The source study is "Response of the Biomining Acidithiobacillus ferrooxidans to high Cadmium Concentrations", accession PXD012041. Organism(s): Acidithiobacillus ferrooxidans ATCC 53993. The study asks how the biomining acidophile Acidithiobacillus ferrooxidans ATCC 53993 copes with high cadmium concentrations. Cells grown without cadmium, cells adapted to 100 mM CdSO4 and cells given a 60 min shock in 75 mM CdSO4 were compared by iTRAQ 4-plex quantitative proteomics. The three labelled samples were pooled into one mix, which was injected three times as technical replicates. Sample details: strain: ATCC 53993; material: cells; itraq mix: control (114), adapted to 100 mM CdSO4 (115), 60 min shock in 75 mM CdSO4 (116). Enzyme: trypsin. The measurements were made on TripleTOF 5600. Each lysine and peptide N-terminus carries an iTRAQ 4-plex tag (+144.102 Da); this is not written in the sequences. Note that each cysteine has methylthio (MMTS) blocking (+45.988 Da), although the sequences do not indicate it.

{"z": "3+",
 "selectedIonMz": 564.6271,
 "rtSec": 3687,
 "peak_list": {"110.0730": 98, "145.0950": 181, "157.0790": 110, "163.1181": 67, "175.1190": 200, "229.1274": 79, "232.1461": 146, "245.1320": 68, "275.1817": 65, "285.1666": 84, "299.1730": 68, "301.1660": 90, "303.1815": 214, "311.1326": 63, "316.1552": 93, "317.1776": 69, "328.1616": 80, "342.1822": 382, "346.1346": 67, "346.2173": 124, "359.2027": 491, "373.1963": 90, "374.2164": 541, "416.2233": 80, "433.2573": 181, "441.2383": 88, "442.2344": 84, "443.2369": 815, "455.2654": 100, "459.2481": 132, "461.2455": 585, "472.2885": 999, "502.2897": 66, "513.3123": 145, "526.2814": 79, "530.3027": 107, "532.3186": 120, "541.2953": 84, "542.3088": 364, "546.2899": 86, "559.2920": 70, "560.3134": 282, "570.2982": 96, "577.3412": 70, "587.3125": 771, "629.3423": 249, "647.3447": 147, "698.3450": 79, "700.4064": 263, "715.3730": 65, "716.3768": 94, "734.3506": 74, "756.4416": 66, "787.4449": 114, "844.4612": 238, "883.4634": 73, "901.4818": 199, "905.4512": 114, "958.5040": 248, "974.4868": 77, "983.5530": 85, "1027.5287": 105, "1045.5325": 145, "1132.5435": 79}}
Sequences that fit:
#1 SAASVSSGGGSIDLPSR [99%]
Error: -0.8 ppm
Bond coverage: 14 of 16
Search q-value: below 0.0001
Protein: Transporter (DN052_06325, A0A2W1KL88)
Location: 204-220
Species: Acidithiobacillus ferrooxidans
Marked peaks:
- y_1+, 175.1190
- a_2+, 275.1817
- b_2-H2O+, 285.1666
- b_2+, 303.1815
- y_3-NH3+, 342.1822
- a_3+, 346.2173
- y_3+, 359.2027
- b_3+, 374.2164
- y_9-H2O++, 442.2344
- b_4-H2O+, 443.2369
- y_4-NH3+, 455.2654
- b_4+, 461.2455
- y_4+, 472.2885
- a_5+, 532.3186
- b_5-H2O+, 542.3088
- b_5+, 560.3134
- y_5-NH3+, 570.2982
- y_5+, 587.3125
- b_6-H2O+, 629.3423
- b_6+, 647.3447
- y_6+, 700.4064
- b_7-H2O+, 716.3768
- y_7+, 787.4449
- y_8+, 844.4612
- y_9-H2O+, 883.4634
- y_9+, 901.4818
- b_10+, 905.4512
- y_10+, 958.5040
- y_11-H2O+, 1027.5287
- y_11+, 1045.5325
- y_12+, 1132.5435